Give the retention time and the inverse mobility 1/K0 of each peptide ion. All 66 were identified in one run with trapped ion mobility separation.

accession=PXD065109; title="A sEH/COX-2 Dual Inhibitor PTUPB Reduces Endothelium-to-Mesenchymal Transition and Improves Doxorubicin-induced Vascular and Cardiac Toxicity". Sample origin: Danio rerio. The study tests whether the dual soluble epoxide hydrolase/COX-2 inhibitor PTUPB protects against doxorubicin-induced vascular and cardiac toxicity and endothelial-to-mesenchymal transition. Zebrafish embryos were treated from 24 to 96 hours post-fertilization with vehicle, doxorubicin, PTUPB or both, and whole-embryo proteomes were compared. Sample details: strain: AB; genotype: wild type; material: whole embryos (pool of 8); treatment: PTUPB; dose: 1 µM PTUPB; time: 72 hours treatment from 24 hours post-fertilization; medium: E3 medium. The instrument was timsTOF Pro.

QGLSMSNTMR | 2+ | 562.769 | 27.9 min | 0.854
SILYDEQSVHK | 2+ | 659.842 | 26.7 min | 0.938
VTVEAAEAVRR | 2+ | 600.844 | 24.8 min | 0.910
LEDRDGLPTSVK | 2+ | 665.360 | 26.9 min | 0.925
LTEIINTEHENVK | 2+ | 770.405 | 62.7 min | 1.035
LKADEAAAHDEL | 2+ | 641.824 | 25.4 min | 0.907
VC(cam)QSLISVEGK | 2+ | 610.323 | 51.5 min | 0.877
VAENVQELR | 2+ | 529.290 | 25.1 min | 0.818
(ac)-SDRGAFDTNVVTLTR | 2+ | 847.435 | 57.4 min | 1.058
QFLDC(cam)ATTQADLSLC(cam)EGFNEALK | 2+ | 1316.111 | 66.4 min | 1.308
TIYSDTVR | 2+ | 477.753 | 24.5 min | 0.802
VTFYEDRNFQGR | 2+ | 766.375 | 63.6 min | 0.997
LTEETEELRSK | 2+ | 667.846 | 22.3 min | 0.948
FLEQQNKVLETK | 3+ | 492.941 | 63.7 min | 0.749
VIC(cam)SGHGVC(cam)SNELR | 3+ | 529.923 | 24.3 min | 0.750
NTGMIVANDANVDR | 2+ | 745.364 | 46.0 min | 0.962
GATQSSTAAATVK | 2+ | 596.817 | 18.9 min | 0.898
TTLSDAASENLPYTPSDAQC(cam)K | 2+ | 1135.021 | 48.1 min | 1.192
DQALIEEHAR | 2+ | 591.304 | 23.6 min | 0.892
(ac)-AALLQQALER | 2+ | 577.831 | 66.2 min | 0.874
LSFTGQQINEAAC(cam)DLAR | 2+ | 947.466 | 58.3 min | 1.089
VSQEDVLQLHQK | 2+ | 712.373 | 60.7 min | 0.995
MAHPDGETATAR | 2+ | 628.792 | 18.4 min | 0.889
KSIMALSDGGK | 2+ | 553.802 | 26.4 min | 0.866
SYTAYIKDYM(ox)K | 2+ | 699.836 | 62.3 min | 0.994
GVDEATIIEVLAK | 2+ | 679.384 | 67.6 min | 0.941
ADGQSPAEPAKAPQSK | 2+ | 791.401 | 18.5 min | 0.986
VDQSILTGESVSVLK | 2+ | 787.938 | 58.0 min | 1.083
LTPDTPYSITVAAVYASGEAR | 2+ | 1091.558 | 66.9 min | 1.176
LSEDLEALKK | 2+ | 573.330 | 29.1 min | 0.882
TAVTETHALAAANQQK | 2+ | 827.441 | 24.1 min | 1.046
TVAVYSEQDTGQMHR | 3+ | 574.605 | 25.4 min | 0.813
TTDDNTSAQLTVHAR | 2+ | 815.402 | 23.7 min | 1.054
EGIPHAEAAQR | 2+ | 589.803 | 21.0 min | 0.863
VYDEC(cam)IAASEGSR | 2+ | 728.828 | 25.9 min | 0.948
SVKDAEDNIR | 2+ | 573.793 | 20.1 min | 0.871
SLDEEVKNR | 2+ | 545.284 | 20.4 min | 0.864
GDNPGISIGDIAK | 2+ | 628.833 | 55.9 min | 0.909
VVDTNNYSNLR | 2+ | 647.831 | 26.3 min | 0.915
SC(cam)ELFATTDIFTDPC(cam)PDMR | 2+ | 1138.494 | 67.2 min | 1.191
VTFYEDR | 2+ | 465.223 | 27.0 min | 0.769
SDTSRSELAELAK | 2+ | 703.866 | 28.8 min | 0.969
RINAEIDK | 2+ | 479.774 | 20.6 min | 0.796
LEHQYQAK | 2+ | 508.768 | 16.0 min | 0.818
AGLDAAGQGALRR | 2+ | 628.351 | 25.1 min | 0.939
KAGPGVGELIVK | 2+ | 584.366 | 32.5 min | 0.866
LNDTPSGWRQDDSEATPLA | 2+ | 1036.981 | 54.4 min | 1.125
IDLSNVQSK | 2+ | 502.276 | 26.8 min | 0.807
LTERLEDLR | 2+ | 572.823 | 64.4 min | 0.892
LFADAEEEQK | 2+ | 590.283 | 25.8 min | 0.872
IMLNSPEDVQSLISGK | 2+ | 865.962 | 64.3 min | 1.083
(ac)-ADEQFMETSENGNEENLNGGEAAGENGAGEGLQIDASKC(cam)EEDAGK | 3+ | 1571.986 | 48.4 min | 1.190
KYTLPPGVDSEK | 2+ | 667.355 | 28.1 min | 0.932
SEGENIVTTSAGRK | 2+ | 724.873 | 22.4 min | 0.982
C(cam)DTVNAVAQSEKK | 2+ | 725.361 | 20.8 min | 1.008
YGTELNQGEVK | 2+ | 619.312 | 24.9 min | 0.879
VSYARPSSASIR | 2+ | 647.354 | 23.8 min | 0.934
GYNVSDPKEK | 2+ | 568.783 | 19.4 min | 0.882
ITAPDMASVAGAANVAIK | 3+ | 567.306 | 59.5 min | 0.902
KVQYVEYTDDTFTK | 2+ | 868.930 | 62.9 min | 1.074
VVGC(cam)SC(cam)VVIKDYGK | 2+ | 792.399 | 61.5 min | 1.050
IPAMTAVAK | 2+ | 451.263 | 29.6 min | 0.784
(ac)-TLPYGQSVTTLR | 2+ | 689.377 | 46.4 min | 0.984
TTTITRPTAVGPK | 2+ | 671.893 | 24.7 min | 0.947
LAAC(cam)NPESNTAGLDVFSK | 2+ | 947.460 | 57.4 min | 1.111
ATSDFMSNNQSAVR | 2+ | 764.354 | 27.8 min | 0.962